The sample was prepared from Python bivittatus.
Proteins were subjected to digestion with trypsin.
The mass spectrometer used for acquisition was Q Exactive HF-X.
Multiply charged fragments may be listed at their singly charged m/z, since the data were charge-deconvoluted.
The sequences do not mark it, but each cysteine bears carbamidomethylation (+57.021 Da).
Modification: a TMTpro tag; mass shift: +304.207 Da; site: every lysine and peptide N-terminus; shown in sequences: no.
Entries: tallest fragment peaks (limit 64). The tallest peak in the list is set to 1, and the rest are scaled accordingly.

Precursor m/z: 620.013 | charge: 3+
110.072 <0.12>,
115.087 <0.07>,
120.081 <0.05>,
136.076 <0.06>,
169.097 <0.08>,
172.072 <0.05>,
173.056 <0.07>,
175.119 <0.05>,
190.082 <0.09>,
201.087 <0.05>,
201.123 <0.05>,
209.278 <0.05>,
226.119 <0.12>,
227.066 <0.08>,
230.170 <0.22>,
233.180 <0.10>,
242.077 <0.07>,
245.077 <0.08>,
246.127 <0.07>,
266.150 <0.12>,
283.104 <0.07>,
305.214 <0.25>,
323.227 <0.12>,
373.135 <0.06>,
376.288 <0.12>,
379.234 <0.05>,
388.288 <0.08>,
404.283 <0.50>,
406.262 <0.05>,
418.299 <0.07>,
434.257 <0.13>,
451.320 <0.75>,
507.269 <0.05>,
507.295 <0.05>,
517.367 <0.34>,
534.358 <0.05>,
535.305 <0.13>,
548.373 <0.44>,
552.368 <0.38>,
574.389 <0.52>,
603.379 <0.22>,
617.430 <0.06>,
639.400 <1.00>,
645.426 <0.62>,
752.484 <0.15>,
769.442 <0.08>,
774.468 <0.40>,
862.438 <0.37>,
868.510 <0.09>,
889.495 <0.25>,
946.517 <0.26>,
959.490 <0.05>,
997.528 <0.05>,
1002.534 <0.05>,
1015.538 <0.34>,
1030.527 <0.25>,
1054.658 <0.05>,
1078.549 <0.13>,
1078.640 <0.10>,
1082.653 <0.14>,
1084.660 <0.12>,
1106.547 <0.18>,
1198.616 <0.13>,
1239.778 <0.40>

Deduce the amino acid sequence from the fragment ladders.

Precursor m/z = 620.013, charge = 3+, neutral mass = 1857.017 Da.

Start at 19.018 (water plus a proton) and follow the y series from the C-terminus:
y1 451.320: +432.302 = K(+304.21)
y2 552.368: +101.048 = T
y3 639.400: +87.032 = S
y4 752.484: +113.084 = L/I
From the final y ion to the whole peptide (MH+): 1105.54 = an open gap

Stepping through the b ions from the N-terminus, beginning from a proton (1.007):
b1 404.283: +403.276 = V with the terminal +304.21
b2 517.367: +113.084 = L/I
b3 574.389: +57.022 = G
b4 645.426: +71.037 = A
b5 774.468: +129.042 = E
b6 889.495: +115.027 = D
b7 946.517: +57.022 = G
b8 1106.547: +160.030 = C(+57.02)

VLGAEDGCISTK is the matched peptide, and its calculated mass is 1857.016 Da. The mass differences alone cannot distinguish L from I.

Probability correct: 99%
Matched peaks: int(DG) at 173.056, int(AE) at 201.087, int(IS) at 201.123, int(ED-H2O) at 227.066, int(ED) at 245.077, tag ion at 305.214, int(GAED) at 373.135, a1+ at 376.288, b1+ at 404.283, y1+ at 451.320, b2+ at 517.367, y2-H2O+ at 534.358, y2+ at 552.368, b3+ at 574.389, a4+ at 617.430, y3+ at 639.400, b4+ at 645.426, y4+ at 752.484, b5+ at 774.468, b6+ at 889.495, b7+ at 946.517, a8+ at 1078.549, b8+ at 1106.547